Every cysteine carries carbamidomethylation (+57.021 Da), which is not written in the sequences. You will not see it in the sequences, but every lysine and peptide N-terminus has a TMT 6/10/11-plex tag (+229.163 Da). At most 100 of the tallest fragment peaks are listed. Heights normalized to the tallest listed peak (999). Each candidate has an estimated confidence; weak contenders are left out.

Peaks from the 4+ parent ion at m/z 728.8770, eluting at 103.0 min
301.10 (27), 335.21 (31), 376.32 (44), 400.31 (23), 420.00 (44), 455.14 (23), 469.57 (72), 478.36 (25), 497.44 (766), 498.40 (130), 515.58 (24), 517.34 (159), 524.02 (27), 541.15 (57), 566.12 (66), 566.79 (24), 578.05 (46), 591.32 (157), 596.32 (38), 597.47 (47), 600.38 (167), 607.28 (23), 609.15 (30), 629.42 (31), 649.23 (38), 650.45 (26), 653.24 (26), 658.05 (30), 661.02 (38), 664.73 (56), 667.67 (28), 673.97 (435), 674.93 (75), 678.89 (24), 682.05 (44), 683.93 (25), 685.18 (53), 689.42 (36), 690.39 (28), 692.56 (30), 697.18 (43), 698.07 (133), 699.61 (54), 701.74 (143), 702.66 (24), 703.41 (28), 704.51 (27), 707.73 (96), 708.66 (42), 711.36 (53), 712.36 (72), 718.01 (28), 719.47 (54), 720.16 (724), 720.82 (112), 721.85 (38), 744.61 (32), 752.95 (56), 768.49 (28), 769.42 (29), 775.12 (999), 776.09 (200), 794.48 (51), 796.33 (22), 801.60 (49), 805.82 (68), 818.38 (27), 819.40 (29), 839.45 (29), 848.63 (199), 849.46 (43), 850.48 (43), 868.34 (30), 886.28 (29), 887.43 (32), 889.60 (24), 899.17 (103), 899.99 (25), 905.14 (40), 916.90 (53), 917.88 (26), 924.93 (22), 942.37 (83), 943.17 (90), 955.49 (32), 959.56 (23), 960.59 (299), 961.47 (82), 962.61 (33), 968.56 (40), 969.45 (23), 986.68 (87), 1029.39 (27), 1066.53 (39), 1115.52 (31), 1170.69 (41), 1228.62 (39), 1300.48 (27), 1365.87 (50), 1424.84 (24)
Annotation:
| m/z | ion |
|---|---|
| 376.32 | y1 |
| 712.36 | y4 |
| 775.12 | y12^2 |
| 517.34 | y12^3 |
| 848.63 | y13^2 |
| 899.17 | y14^2 |
| 301.10 | b1 |
| 1029.39 | b8 |
| 960.59 | b16^2 |
| 673.97 | b11-H2O^2 |
| 497.44 | b3 or y7^2 |
| 942.37 | b7 or y15^2 |
Peptide matches:
1. APVPSTCSSTFPEELSPPSHQAK (prob. 99%)
Modifications: only the fixed ones | Monoisotopic mass: 2911.4792 Da | Precursor error: -0.1 ppm | Bond coverage: 8 of 22 | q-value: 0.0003 | From protein: Nuclear mitotic apparatus protein 1 (NUMA1, Q14980) | Location: 154-176 | Measured neutral mass: 2911.479 Da

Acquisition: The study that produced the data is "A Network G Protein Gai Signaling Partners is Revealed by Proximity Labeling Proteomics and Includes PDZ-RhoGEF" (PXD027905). Organism(s): Homo sapiens. Proteins were proteolysed with trypsin. The fragmentation method was CID, and the measurements were made on Orbitrap Fusion. MS2 resolution: low (0.5 m/z tolerance).